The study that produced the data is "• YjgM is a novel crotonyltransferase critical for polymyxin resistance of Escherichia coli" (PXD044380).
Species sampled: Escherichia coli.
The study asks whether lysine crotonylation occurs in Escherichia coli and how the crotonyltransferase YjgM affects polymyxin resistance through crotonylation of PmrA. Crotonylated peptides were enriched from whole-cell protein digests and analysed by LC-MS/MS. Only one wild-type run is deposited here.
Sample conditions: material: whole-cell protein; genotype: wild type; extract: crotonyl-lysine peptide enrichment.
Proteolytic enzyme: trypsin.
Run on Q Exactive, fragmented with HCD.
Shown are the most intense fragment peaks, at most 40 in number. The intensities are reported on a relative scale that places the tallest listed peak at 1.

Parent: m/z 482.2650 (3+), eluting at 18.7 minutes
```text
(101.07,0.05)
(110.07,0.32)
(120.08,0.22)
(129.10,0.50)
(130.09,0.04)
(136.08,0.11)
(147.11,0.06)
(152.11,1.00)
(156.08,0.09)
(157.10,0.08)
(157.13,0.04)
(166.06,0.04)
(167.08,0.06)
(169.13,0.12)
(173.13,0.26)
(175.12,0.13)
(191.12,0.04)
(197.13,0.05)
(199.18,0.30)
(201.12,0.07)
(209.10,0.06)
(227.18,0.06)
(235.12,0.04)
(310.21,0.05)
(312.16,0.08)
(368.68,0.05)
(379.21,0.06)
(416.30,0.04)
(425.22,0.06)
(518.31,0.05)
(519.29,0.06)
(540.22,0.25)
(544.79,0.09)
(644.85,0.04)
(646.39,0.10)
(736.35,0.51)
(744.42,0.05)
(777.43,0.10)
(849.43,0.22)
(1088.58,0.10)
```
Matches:
#1 GVTVDK[+68.0262]MTELRK (0.99)
Theoretical neutral mass: 1443.7756 Da
Precursor mass error: -1.6 ppm
Matched intensity: 20%
Bonds covered: 6 of 11
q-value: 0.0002
Protein match: Large ribosomal subunit protein uL10 (rplJ, P0A7J5)
Residues: 32-43
Species: Escherichia coli
Ions assigned: a2 129.10; y6 777.43; y8 1088.58; y5 646.39; y8++ 544.79; b2 157.10; y1 147.11; y3 416.30; y1-NH3 130.09; y10++ 644.85